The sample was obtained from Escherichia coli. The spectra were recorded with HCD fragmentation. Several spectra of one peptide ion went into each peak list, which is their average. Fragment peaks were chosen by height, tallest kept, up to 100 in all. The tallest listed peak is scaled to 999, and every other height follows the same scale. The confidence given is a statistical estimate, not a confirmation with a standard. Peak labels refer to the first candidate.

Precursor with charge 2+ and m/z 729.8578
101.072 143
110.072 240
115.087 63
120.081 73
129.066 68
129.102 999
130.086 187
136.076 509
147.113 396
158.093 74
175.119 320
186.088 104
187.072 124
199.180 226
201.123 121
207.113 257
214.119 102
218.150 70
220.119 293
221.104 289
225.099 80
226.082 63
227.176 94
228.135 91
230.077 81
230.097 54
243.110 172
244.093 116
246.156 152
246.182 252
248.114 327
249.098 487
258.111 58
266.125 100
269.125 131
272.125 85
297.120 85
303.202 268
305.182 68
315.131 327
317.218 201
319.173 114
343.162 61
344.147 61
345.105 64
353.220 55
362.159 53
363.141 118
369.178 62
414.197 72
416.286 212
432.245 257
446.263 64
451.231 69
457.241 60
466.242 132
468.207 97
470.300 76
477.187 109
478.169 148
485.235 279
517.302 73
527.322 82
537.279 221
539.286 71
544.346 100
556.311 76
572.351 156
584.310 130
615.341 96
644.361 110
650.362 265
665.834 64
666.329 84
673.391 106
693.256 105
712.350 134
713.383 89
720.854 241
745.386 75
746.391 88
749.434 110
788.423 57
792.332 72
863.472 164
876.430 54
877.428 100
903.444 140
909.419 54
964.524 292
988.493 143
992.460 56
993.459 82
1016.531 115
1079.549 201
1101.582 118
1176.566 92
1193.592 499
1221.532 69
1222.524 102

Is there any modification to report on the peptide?
Nope.

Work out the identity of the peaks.
| m/z | ion |
|---|---|
| 101.072 | a1 |
| 110.072 | immonium H |
| 120.081 | immonium F |
| 158.093 | y1-NH3 |
| 175.119 | y1 |
| 248.114 | b2-H2O |
| 249.098 | b2-NH3 |
| 266.125 | b2 |
| 319.173 | y3 |
| 362.159 | b3-H2O |
| 363.141 | b3-NH3 |
| 432.245 | y8^2 |
| 466.242 | y4 |
| 477.187 | b4-H2O |
| 478.169 | b4-NH3 |
| 537.279 | y5 |
| 650.362 | y6 |
| 665.834 | y12^2 |
| 666.329 | y12^2 isotope |
| 693.256 | b6-NH3 |
| 720.854 | precursor-H2O^2 |
| 749.434 | y7 |
| 792.332 | b7-NH3 |
| 863.472 | y8 |
| 964.524 | y9 |
| 1079.549 | y10 |
| 1176.566 | y11-NH3 |
| 1193.592 | y11 |

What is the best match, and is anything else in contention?
  QHNDTNVLAFGSR | confident, 99%

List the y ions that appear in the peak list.
y1, y3, y4, y5, y6, y7, y8, y9, y10, y11 and y12.

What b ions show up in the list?
b2.